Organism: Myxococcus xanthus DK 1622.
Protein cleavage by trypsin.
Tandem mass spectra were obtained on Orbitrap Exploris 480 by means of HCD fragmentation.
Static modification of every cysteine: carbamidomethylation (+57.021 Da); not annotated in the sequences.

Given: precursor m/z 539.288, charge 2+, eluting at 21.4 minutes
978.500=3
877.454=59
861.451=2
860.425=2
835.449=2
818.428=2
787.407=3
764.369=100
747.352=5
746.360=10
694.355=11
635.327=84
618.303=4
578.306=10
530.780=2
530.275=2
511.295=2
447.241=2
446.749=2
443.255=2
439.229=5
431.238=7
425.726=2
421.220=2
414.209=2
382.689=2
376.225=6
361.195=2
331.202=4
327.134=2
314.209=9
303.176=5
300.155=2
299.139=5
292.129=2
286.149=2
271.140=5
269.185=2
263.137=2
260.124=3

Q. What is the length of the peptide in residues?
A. Residues: 9.

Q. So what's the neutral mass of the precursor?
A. 1076.561 Da = 2 × (m/z − 1.00728).

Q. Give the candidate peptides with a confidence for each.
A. SLIEGFQQR (confident)

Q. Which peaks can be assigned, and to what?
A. 286.149 y2-NH3, 300.155 internal-IEG, 303.176 y2, 314.209 b3, 382.689 y6^2, 414.209 y3-NH3, 431.238 y3, 439.229 y7^2, 443.255 b4, 530.780 precursor-NH3^2, 578.306 y4, 618.303 y5-NH3, 635.327 y5, 746.360 y6-H2O, 747.352 y6-NH3, 764.369 y6, 860.425 y7-NH3, 877.454 y7